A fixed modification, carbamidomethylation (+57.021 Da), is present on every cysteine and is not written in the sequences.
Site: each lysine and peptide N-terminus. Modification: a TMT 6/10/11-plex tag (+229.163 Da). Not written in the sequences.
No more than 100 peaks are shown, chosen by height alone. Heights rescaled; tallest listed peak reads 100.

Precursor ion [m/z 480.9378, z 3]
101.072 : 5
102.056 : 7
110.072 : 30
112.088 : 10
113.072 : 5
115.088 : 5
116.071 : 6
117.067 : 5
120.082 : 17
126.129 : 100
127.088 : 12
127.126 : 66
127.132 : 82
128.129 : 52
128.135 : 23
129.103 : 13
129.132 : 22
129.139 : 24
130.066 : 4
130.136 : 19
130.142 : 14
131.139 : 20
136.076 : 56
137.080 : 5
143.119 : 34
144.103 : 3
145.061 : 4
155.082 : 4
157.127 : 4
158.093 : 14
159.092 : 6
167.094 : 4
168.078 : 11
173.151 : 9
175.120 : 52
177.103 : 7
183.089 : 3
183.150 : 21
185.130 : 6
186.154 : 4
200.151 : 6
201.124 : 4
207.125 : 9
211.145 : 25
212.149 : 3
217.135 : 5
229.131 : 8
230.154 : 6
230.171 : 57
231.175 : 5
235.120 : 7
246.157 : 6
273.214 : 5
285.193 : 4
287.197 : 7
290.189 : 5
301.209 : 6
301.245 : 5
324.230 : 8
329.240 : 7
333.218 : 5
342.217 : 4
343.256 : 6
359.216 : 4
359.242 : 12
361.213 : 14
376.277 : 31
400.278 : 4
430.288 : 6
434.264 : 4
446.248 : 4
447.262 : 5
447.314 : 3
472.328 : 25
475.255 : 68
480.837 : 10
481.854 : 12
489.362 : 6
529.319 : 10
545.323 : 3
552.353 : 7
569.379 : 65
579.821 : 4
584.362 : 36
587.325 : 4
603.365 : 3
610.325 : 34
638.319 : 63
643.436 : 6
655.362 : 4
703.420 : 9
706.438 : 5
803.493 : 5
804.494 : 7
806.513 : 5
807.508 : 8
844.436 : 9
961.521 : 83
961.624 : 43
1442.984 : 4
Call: MNYPHPLIAR
How sure: very high, 99%
Mods: only the fixed ones | Elemental formula: C63[13C]4H106N17[15N]O15S | Organism: Cupriavidus necator | Precursor neutral mass: 1439.792 Da | Order not shown by the fragments: none
Fragment ions: 110.072 -> immonium H, 112.088 -> immonium R-NH3, 126.129 -> reporter, 127.126 -> reporter, 127.132 -> reporter, 128.129 -> reporter, 128.135 -> reporter, 129.132 -> reporter, 129.139 -> reporter, 130.136 -> reporter, 130.142 -> reporter, 131.139 -> reporter, 136.076 -> immonium Y, 137.080 -> immonium Y M+1, 158.093 -> y1-NH3, 175.120 -> y1, 183.150 -> int PL-CO, 185.130 -> int IA, 207.125 -> int PH-CO, 211.145 -> int PL, 212.149 -> int PL M+1, 229.131 -> y2-NH3, 230.171 -> intact tag, 231.175 -> intact tag M+1, 235.120 -> int PH, 246.157 -> y2, 285.193 -> y5++, 324.230 -> int PLI, 333.218 -> a1, 342.217 -> y3-NH3, 359.242 -> y3, 361.213 -> b1, 447.262 -> a2, 472.328 -> y4, 475.255 -> b2, 552.353 -> y5-NH3, 569.379 -> y5, 610.325 -> a3, 638.319 -> b3, 706.438 -> y6, 803.493 -> y7

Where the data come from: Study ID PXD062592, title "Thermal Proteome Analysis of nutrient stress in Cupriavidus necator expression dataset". The origin of the sample is Cupriavidus necator H16. Conditions of this sample: strain: H16; material: cells. Proteins were cut into peptides with trypsin. Instrument | Q Exactive. Charge deconvolution was applied to those fragments whose charge was readable.